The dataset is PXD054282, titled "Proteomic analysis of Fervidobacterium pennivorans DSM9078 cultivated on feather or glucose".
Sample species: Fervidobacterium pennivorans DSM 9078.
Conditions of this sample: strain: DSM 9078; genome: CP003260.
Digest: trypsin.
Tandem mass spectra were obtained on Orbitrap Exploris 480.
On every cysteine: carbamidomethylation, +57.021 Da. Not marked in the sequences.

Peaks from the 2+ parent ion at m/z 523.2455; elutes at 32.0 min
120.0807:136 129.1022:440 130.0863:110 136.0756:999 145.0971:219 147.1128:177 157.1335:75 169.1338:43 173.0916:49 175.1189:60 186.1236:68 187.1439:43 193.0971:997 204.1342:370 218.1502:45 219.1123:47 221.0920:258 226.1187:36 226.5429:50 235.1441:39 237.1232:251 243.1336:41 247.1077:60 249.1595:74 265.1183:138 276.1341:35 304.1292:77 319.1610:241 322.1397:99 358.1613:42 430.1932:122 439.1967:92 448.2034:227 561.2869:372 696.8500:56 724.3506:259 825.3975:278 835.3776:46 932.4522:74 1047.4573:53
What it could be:
- GYTYIEDGK	firm
PTMs: none
Molecular formula: C47H68N10O17
Monoisotopic mass: 1044.4764 Da
Precursor mass error: +0.1 ppm
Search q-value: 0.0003
Protein: Small ribosomal subunit protein uS8 (rpsH, H9UD83)
Order taken from the database: G1-Y2
Annotation: 147.1128 (y1) | 204.1342 (y2) | 319.1610 (y3) | 448.2034 (y4) | 561.2869 (y5) | 724.3506 (y6) | 825.3975 (y7) | 221.0920 (b2) | 322.1397 (b3) | 129.1022 (y1-H2O) | 130.0863 (y1-NH3) | 186.1236 (y2-H2O) | 430.1932 (y4-H2O) | 304.1292 (b3-H2O) | 193.0971 (a2) | 237.1232 (internal-YT-CO) | 243.1336 (internal-IE) | 247.1077 (internal-YT-H2O) | 265.1183 (internal-YT) | 358.1613 (internal-IED) | 136.0756 (imm(Y))